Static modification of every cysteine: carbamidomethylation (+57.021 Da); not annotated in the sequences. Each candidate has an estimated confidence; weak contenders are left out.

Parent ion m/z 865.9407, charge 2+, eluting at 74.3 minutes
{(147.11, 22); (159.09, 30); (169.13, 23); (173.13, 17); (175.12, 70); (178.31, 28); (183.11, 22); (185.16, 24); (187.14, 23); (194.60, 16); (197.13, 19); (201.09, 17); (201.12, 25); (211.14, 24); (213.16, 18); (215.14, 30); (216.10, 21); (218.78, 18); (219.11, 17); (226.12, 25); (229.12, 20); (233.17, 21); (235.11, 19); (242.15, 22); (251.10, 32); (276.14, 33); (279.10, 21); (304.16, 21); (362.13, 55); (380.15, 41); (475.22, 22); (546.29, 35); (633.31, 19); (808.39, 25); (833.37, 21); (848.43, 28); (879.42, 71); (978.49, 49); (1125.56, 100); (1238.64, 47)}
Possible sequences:
* DYTLLFVAFDLEER	secure, 99%
Mods: none | Monoisotopic mass: 1729.8563 Da | Intensity explained: 61% | Backbone bonds with an ion: 10 of 13 | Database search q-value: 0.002
Ion assignments:
175.12  y1
304.16  y2
546.29  y4
808.39  y6
879.42  y7
978.49  y8
1125.56  y9
1238.64  y10
279.10  b2
380.15  b3
362.13  b3-H2O
475.22  b4-H2O
251.10  a2
187.14  internal-TL-CO
197.13  internal-TL-H2O
201.12  internal-DL-CO
215.14  internal-TL
219.11  internal-AF
229.12  internal-DL

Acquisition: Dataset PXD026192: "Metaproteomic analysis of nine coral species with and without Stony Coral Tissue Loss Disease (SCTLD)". Coral skeleton with tissue was lysed in 5% SDS by brushing and tip sonication, then reduced (DTT), alkylated (CAA) and trypsin-digested on micro S-traps; label-free bottom-up LC-MS/MS on an Orbitrap Fusion Lumos. The sample: organism: Meandrina meandrites; material: coral nubbin (tissue with skeleton). The digesting enzyme was trypsin. What were the spectra measured on? Orbitrap Fusion Lumos.